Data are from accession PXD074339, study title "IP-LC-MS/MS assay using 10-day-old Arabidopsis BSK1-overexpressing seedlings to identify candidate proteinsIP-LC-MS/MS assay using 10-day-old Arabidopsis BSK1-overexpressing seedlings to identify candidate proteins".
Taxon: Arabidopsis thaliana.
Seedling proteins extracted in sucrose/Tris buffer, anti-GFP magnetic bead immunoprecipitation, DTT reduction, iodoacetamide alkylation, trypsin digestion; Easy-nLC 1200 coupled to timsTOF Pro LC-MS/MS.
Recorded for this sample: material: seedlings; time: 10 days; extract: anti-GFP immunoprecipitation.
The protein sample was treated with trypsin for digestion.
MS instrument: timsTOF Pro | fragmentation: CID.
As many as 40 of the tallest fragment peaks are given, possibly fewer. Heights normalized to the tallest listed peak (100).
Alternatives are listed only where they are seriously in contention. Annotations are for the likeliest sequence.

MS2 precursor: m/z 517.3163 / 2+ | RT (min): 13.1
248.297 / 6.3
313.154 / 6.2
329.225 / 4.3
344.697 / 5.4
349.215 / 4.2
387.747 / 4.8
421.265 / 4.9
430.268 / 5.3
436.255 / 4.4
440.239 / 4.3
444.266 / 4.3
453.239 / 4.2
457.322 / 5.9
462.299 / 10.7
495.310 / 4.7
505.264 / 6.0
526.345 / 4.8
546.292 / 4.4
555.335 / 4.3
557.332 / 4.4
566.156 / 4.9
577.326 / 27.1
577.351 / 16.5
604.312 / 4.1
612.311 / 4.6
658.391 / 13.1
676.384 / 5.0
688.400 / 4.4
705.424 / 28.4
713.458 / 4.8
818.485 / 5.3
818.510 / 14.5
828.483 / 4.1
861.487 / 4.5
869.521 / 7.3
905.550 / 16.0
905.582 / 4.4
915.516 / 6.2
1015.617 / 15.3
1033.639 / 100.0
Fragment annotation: 349.215 -> y3, 462.299 -> y4, 577.326 -> y5, 705.424 -> y6, 818.510 -> y7, 905.550 -> y8, 329.225 -> b3, 457.322 -> b4, 444.266 -> b8 2+, 688.400 -> y6-NH3, 344.697 -> y6-NH3 2+, 869.521 -> b8-H2O, 1033.639 -> precursor
Peptide: KSLKDLTTK [0.99]
Elemental formula: C45H84N12O15 | Monoisotopic mass: 1032.6179 Da | Error: +0.1 ppm | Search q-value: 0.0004 | Order not shown by the fragments: none